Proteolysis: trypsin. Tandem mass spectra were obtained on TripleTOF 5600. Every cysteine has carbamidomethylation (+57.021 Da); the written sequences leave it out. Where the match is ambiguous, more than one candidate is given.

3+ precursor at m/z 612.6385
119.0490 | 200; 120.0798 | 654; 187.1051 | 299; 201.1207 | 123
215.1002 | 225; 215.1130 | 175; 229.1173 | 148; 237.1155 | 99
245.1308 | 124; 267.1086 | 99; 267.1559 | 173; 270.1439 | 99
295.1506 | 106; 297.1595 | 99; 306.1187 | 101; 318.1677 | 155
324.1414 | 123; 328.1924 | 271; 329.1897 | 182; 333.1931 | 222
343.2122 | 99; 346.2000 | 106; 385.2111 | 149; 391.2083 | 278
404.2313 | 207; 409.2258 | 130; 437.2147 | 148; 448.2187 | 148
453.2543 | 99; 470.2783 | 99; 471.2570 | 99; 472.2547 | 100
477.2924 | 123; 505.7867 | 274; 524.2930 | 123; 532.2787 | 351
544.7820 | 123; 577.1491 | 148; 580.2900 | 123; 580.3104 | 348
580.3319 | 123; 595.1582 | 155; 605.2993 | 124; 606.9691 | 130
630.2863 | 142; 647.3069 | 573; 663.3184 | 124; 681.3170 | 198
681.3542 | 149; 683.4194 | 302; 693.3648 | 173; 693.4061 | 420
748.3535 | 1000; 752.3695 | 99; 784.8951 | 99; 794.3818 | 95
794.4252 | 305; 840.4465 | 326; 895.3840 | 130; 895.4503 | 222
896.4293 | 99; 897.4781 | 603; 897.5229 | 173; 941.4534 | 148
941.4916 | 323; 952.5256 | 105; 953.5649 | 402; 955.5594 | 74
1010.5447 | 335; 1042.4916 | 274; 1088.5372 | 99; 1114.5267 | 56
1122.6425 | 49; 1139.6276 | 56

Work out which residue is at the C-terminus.
Arginine, i.e. R.

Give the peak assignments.
333.1931 y3+ +TGR
404.2313 y4+ +A
532.2787 y5+ +Q
647.3069 y6+ +D
748.3535 y7+ +T
895.4503 y8+ +F
448.2187 y8++
1042.4916 y9+ +F
267.1086 b2+ +EH
324.1414 b3+ +G
437.2147 b4+ +L
681.3170 b6+ +PF
794.4252 b7+ +L
941.4916 b8+ +F
471.2570 b8++
1088.5372 b9+ +F
544.7820 b9++
752.3695 b13++
215.1130 y2-NH3+
630.2863 y6-NH3+
306.1187 b3-H2O+
663.3184 b6-H2O+
794.3818 b14-NH3++
409.2258 a4+
606.9691 prec-NH3+++
245.1308 int PF
120.0798 imm F

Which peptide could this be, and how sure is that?
1. EHGLPFLFFTDQATGR [0.99]